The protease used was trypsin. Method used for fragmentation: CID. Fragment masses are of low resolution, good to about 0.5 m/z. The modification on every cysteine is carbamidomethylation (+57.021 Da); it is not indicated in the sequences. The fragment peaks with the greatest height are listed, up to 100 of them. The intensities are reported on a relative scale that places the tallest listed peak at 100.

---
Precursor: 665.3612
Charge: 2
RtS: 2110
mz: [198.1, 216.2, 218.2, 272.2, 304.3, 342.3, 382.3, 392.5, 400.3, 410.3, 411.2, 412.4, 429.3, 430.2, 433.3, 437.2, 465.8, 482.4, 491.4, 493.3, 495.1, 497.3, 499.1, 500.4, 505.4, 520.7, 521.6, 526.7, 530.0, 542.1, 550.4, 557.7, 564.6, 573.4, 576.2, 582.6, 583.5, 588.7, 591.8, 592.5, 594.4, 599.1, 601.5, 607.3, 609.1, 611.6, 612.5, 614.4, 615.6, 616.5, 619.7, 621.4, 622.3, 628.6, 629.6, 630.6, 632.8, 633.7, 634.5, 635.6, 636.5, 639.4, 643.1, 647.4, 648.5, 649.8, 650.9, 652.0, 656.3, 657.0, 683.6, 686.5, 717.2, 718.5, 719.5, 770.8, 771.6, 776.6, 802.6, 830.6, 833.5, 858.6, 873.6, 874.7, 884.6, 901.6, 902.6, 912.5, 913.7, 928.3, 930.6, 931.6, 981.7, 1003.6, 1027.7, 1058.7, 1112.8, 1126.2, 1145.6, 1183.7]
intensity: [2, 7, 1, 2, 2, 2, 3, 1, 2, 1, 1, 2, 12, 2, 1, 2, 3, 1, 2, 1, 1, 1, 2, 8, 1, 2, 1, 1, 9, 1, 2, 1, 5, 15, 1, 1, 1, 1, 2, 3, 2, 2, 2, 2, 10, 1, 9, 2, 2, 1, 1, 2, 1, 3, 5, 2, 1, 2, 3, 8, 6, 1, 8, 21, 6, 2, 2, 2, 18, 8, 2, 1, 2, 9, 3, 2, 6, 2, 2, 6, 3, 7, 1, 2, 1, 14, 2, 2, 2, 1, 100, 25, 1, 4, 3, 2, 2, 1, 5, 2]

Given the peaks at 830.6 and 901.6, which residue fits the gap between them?
The gap amounts to 71.0; the matching residue is alanine (A) at residue mass 71.0.

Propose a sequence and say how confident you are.
1. LASKPDAFAPNAK - firm, 99%

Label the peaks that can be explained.
272.2 [b3], 382.3 [b4-H2O], 412.4 [y4-NH3], 429.3 [y4], 430.2 [y4+i], 465.8 [y9²⁺], 500.4 [y5], 530.0 [y10²⁺], 573.4 [y11²⁺], 609.1 [y12²⁺], 612.5 [b6], 647.4 [y6], 648.5 [y6+i], 656.3 [parent-H2O²⁺], 718.5 [y7], 719.5 [y7+i], 830.6 [b8], 833.5 [y8], 901.6 [b9], 902.6 [b9+i], 912.5 [y9-H2O], 930.6 [y9], 931.6 [y9+i], 1112.8 [b11], 1145.6 [y11]

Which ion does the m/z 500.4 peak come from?
Ion: y5. m/z: 500.4. Corresponds to the last 5 residues (APNAK), charge 1+.

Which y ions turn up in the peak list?
y4, y5, y6, y7, y8, y9, y10, y11 and y12.

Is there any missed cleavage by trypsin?
Zero.

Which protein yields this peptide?
Acetolactate synthase (ilvB, A0A0H3K9N7), residues 315 to 327.